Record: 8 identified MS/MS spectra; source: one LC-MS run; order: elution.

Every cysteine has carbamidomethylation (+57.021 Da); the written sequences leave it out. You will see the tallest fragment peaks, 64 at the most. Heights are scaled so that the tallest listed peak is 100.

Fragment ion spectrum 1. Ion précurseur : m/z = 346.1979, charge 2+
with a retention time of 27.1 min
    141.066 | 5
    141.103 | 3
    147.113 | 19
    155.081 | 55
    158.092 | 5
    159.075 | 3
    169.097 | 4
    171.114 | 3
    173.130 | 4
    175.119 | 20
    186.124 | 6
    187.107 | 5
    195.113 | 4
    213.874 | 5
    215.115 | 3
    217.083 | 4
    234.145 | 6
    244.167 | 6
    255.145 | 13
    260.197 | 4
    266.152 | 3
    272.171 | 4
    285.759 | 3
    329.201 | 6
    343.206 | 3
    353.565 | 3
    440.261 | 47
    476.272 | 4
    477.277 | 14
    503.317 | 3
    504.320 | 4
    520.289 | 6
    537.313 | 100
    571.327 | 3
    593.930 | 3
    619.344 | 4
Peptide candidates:
1. GPPPAPR 99%
Neutral mass: 690.381 Da
Fragment ions:
| m/z | ion |
|---|---|
| 537.313 | y5 |
| 155.081 | b2 |
| 440.261 | y4 |
| 175.119 | y1 |
| 255.145 | y2-NH3 |
| 520.289 | y5-NH3 |
| 158.092 | y1-NH3 |
| 195.113 | internal PP |
| 272.171 | y2 |
| 169.097 | internal PA |
| 141.103 | internal PA-CO |
| 343.206 | y3 |

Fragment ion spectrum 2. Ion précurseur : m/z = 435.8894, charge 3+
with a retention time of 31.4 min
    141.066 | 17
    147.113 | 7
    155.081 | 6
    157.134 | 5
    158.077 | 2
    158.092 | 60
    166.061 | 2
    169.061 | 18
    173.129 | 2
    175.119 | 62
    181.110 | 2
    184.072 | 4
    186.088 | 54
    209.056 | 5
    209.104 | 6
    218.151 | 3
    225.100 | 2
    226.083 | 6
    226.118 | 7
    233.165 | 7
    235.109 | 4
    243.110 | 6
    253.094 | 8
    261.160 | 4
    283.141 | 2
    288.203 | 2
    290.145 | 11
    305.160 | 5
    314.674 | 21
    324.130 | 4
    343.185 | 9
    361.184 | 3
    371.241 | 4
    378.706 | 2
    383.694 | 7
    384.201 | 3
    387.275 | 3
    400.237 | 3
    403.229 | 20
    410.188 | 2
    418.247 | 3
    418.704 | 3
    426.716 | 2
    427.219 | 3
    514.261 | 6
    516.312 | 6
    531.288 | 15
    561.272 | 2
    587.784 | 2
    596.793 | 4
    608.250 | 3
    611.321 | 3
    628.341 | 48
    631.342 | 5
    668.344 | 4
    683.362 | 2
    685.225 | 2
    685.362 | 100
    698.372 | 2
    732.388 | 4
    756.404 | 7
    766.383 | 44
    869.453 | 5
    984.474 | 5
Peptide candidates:
1. IAHDHTDEVIR 99%
Neutral mass: 1304.646 Da
Fragment ions:
| m/z | ion |
|---|---|
| 175.119 | y1 |
| 158.092 | y1-NH3 |
| 516.312 | y4 |
| 984.474 | y8 |
| 157.134 | a2 |
| 869.453 | y7 |
| 631.342 | y5 |
| 324.130 | internal AHD |
| 732.388 | y6 |
| 596.793 | y10²⁺ |
| 387.275 | y3 |
| 561.272 | y9²⁺ |
| 426.716 | y7-NH3²⁺ |
| 288.203 | y2 |
| 587.784 | y10-H2O²⁺ |

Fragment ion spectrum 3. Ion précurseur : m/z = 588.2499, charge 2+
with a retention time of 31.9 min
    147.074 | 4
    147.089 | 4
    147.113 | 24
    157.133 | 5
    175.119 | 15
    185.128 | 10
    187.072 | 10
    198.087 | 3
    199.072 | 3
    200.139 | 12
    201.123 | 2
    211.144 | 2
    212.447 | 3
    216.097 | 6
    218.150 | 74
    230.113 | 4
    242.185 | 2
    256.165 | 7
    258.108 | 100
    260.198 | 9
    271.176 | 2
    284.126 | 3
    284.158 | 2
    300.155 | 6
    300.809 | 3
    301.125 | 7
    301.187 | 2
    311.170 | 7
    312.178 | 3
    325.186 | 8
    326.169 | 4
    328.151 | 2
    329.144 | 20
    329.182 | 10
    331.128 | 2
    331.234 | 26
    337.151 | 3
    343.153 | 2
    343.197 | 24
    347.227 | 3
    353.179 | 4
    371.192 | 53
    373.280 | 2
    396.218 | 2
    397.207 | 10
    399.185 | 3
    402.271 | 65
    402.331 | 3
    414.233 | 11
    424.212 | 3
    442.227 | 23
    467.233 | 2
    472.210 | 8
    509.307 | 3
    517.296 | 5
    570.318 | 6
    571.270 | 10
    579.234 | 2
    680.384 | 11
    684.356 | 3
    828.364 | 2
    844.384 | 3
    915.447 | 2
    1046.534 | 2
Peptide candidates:
1. ESDCLVCHR 90%
Neutral mass: 1174.485 Da
Fragment ions:
| m/z | ion |
|---|---|
| 175.119 | y1 |
| 571.270 | y4 |
| 472.210 | y3 |
| 684.356 | y5 |
| 199.072 | b2-H2O |
| 844.384 | y6 |
| 312.178 | y2 |
| 579.234 | parent-H2O²⁺ |

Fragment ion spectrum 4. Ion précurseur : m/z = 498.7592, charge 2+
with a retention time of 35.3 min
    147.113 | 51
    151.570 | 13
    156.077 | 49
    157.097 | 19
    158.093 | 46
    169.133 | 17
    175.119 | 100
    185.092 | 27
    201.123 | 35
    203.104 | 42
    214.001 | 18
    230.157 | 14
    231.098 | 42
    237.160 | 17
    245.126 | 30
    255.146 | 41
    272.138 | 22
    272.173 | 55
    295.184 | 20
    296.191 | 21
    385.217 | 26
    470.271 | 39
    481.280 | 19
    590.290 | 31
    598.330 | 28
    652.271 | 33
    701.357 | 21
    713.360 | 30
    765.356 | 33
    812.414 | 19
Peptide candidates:
1. SPVDQPPTR 99%
Neutral mass: 995.504 Da
Fragment ions:
| m/z | ion |
|---|---|
| 175.119 | y1 |
| 158.093 | y1-NH3 |
| 470.271 | y4 |
| 713.360 | y6 |
| 598.330 | y5 |
| 185.092 | b2 |
| 157.097 | a2 |

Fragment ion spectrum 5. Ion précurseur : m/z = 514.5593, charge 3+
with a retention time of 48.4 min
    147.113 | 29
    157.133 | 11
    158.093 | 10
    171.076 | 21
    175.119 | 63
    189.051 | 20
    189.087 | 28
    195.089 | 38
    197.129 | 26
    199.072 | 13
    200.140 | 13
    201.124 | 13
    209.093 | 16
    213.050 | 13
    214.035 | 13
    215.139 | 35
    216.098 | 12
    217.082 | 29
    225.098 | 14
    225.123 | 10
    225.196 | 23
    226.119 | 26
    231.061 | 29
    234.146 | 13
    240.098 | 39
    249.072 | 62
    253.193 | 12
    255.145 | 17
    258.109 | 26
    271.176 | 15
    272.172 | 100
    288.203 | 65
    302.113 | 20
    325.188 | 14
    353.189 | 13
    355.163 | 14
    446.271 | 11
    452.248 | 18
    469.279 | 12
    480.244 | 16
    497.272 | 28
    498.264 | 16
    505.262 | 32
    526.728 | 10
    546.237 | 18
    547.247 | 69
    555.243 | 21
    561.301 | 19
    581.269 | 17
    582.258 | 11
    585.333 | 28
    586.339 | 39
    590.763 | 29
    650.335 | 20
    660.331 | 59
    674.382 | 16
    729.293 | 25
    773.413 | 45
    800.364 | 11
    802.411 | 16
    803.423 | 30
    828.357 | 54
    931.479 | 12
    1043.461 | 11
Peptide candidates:
1. HGGYENAVHSGALDD 99%
Neutral mass: 1540.656 Da
Fragment ions:
| m/z | ion |
|---|---|
| 249.072 | y2 |
| 828.357 | b8 |
| 195.089 | b2 |
| 231.061 | y2-H2O |
| 590.763 | b12²⁺ |
| 729.293 | b7 |
| 555.243 | b11²⁺ |
| 546.237 | b11-H2O²⁺ |
| 800.364 | a8 |
| 582.258 | b12-NH3²⁺ |
| 526.728 | b10²⁺ |

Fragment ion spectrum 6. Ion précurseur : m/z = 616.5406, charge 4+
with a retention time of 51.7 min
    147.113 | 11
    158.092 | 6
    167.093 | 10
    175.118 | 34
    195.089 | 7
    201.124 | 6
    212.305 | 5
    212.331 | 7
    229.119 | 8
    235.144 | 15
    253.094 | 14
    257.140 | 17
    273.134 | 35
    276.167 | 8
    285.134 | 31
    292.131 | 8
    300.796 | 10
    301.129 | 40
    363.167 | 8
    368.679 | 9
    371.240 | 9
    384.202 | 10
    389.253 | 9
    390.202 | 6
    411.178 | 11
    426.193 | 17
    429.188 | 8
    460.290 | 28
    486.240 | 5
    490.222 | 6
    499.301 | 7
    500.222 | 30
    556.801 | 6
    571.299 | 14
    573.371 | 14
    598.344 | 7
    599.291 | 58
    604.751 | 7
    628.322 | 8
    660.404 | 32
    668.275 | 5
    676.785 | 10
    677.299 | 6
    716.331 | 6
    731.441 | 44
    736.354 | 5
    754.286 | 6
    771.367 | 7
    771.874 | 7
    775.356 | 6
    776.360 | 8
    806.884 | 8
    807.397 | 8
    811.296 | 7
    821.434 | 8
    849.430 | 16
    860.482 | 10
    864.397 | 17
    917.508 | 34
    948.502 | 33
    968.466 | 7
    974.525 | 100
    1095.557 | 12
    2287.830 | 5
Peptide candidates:
1. HYQAVHDAGNDSGHGGEASLALTR 99%
Neutral mass: 2462.133 Da
Fragment ions:
| m/z | ion |
|---|---|
| 974.525 | y10 |
| 599.291 | b5 |
| 731.441 | y7 |
| 301.129 | b2 |
| 273.134 | a2 |
| 175.118 | y1 |
| 917.508 | y9 |
| 660.404 | y6 |
| 500.222 | b4 |
| 460.290 | y4 |
| 426.193 | b7²⁺ |
| 864.397 | y18²⁺ |
| 571.299 | a5 |
| 573.371 | y5 |
| 253.094 | internal HD |
| 411.178 | b3-H2O |
| 676.785 | b13²⁺ |
| 167.093 | internal GH-CO |
| 860.482 | y8 |
| 389.253 | y3 |
| 371.240 | y3-H2O |
| 368.679 | b6²⁺ |
| 806.884 | y17²⁺ |
| 363.167 | internal YQA |
| 276.167 | y2 |
| 628.322 | y13²⁺ |
| 429.188 | b3 |
| 292.131 | internal YQ |
| 771.874 | y16²⁺ isotope |
| 604.751 | b11²⁺ |
| 771.367 | y16²⁺ |
| 195.089 | internal GH |
| 201.124 | internal SL |
| 390.202 | y12³⁺ |
| 158.092 | y1-NH3 |
| 490.222 | b9²⁺ |
| 668.275 | b13-NH3²⁺ |
| 736.354 | b6 |

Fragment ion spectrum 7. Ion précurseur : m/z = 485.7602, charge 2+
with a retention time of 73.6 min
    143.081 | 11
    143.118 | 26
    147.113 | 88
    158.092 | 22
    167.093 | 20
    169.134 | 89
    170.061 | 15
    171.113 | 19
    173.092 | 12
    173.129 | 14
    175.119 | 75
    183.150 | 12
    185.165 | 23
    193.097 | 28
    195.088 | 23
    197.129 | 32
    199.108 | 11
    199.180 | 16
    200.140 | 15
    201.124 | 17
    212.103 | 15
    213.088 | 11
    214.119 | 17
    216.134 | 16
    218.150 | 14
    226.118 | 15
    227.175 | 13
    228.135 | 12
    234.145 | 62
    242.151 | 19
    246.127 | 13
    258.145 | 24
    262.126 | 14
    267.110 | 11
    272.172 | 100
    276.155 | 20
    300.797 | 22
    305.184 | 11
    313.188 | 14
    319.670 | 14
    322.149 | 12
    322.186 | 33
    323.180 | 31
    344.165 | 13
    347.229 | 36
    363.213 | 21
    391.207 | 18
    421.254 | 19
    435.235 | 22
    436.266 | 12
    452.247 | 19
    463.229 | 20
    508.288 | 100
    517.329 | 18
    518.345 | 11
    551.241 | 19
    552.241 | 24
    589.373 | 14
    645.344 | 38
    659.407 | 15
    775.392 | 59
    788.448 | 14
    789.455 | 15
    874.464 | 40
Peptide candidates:
1. [-17.0265]-QTIHSVFR 99%
Neutral mass: 969.506 Da
Fragment ions:
| m/z | ion |
|---|---|
| 508.288 | y4 |
| 175.119 | y1 |
| 645.344 | y5 |
| 322.186 | y2 |
| 323.180 | y5²⁺ |
| 158.092 | y1-NH3 |
| 435.235 | a4 |
| 463.229 | b4 |
| 421.254 | y3 |
| 213.088 | b2 |

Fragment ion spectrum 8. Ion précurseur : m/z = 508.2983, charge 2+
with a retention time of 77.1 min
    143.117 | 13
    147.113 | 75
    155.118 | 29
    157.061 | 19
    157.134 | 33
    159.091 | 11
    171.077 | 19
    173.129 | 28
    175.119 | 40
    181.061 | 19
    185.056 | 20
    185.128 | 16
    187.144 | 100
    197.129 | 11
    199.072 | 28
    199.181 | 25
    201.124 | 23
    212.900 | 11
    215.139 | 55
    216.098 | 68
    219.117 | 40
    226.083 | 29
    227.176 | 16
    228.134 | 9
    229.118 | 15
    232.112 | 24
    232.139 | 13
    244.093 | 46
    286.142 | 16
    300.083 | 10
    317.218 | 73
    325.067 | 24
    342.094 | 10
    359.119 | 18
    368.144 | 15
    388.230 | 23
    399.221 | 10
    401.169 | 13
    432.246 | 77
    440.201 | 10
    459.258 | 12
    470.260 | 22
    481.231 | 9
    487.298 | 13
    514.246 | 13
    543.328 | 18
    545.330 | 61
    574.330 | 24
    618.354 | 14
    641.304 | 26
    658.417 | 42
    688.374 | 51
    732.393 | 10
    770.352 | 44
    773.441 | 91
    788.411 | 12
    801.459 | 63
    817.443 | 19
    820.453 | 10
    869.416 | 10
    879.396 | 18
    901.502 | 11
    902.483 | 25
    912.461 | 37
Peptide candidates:
1. TLLNSVGVGR 99%
Neutral mass: 1014.582 Da
Fragment ions:
| m/z | ion |
|---|---|
| 187.144 | a2 |
| 801.459 | y8 |
| 215.139 | b2 |
| 688.374 | y7 |
| 175.119 | y1 |
| 574.330 | y6 |
| 388.230 | y4 |
| 487.298 | y5 |
| 232.139 | y2 |
| 197.129 | b2-H2O |

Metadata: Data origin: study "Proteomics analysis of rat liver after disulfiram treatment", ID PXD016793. Material from Rattus norvegicus was analysed. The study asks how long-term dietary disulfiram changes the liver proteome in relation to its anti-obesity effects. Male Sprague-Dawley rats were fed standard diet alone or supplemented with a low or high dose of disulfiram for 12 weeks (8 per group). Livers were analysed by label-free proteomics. Liver homogenized in sodium deoxycholate buffer, reduced/alkylated (TCEP, chloroacetamide), trypsin digested, SDB-RPS StageTip cleanup; nanoLC C18 120 min gradient, Q Exactive HF-X DDA top20 HCD positive mode; MaxQuant LFQ. Conditions of this sample: strain: Sprague-Dawley; material: liver; treatment: none (standard diet alone); dose: 0 mg/kg body weight; medium: standard diet; time: 12 weeks. Protease used: trypsin. Ion dissociation was performed by HCD.